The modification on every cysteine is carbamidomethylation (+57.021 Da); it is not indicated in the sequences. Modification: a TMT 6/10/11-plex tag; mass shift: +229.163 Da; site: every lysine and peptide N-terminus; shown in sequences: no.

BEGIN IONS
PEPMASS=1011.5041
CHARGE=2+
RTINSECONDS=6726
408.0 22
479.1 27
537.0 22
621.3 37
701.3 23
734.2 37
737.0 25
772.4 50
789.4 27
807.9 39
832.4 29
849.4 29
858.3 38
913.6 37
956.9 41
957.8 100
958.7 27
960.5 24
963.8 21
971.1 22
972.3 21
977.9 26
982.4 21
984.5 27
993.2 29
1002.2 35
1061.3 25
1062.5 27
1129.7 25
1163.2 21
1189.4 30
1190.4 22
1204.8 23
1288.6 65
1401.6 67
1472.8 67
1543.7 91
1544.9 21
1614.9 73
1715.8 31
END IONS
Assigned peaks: 408.0 is y3 | 479.1 is y4 | 621.3 is y6 | 734.2 is y7 | 1062.5 is y10 | 832.4 is b6 | 960.5 is b7 | 1061.3 is b8 | 1189.4 is b9 | 1288.6 is b10 | 1401.6 is b11 | 1472.8 is b12 | 1543.7 is b13 | 1614.9 is b14 | 1715.8 is b15 | 701.3 is b5-H2O | 1002.2 is precursor-H2O^2 | 1544.9 is b13 isotope
Possible sequences:
1. TEDSGLQTQVIAAATQC, almost certain
Mods: only the fixed ones | Intensity explained: 51% | Cleavages seen: 10 of 16 | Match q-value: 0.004 | From protein: Talin-1 (TLN1, Q9Y490) | Position in protein: 693-709 | Organism: Homo sapiens | Neutral mass: 2020.994 Da | Peptide ends: one end was not made by the enzyme | Residues the ladder does not order: T1-L6, Q16-C17

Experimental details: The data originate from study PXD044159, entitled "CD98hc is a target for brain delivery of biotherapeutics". Source species: Homo sapiens. Peptides were produced with trypsin as the protease. The instrument in this experiment was Orbitrap Fusion; ions were fragmented by CID. The fragment scans are low resolution (about ±0.5 m/z).